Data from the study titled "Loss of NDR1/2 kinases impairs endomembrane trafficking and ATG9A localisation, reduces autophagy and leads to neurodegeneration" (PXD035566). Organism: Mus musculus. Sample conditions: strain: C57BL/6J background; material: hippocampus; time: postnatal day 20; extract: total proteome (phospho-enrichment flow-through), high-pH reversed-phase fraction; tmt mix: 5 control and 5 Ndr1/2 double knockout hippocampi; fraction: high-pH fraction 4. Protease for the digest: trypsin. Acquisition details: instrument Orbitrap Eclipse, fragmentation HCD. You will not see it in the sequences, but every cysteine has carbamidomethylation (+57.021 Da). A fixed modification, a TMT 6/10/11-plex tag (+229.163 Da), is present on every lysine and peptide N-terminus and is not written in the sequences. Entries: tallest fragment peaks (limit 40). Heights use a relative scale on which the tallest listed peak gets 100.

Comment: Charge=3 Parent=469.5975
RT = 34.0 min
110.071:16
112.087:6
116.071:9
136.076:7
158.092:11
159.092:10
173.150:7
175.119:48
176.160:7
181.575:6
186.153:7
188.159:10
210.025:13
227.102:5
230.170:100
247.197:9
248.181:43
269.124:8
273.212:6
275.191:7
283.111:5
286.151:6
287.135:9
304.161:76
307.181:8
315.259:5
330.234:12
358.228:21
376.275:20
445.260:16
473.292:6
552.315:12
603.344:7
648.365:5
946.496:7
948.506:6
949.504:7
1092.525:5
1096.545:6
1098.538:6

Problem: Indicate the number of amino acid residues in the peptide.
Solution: A total of 7 residues.

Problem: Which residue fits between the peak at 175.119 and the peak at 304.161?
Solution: The interval measures 129.042 and matches glutamate (E), residue mass 129.043.

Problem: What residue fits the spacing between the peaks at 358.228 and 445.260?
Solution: Gap of 87.032 observed, consistent with residue mass 87.032 for serine (S).

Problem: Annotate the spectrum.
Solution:
y(1) +R	175.119
y(2) +E	304.161
b(1) +Q	358.228
b(2) +S	445.260
b(5)++ +WKD	552.315
y(1)-NH3	158.092
y(2)-H2O	286.151
y(2)-NH3	287.135
a(1)	330.234
a(3)	603.344
immonium R-NH3	112.087
immonium W	159.092
whole tag	230.170

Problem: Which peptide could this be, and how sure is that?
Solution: QSWKDER (prob. 98%)

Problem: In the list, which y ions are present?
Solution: y1 and y2.